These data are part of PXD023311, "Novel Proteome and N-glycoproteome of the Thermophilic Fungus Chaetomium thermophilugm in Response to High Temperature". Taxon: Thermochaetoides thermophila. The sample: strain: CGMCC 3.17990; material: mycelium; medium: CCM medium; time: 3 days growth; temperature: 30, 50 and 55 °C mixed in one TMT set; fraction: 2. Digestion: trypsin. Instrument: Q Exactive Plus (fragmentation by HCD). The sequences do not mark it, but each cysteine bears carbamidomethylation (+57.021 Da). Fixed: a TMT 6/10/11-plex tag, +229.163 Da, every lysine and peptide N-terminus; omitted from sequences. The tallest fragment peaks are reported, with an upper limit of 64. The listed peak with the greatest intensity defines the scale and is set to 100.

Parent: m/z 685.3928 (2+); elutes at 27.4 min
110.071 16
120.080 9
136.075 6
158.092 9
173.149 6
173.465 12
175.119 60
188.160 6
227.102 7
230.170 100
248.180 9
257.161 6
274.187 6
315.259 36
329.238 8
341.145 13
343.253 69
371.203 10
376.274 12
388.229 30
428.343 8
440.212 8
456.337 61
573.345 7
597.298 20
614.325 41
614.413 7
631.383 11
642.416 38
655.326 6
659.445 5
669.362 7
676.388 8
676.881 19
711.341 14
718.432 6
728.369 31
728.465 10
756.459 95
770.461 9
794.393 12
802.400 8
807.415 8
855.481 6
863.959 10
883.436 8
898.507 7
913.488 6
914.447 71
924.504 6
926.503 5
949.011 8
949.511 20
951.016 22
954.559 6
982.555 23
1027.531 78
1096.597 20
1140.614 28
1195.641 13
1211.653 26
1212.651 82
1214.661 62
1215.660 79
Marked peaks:
175.119: y1+ +R
274.187: y2+ +V
388.229: y3+ +N
614.325: y5+ +PE
728.369: y6+ +N
914.447: y7+ +W
1027.531: y8+ +L
343.253: b1+ +L
456.337: b2+ +L
642.416: b3+ +W
756.459: b4+ +N
982.555: b6+ +PE
1096.597: b7+ +N
158.092: y1-NH3+
257.161: y2-NH3+
371.203: y3-NH3+
597.298: y5-NH3+
711.341: y6-NH3+
315.259: a1+
428.343: a2+
728.465: a4+
954.559: a6+
676.388: precursor-H2O++
676.881: precursor-NH3++
227.102: internal PE
341.145: internal NPE
440.212: internal PENV
230.170: tag ion
Sequence: LLWNPENVR [confident]
Mass error: -0.5 ppm
Matched intensity: 62%
Species: Chaetomium thermophilum
Order not fixed by the main ion series: P5-E6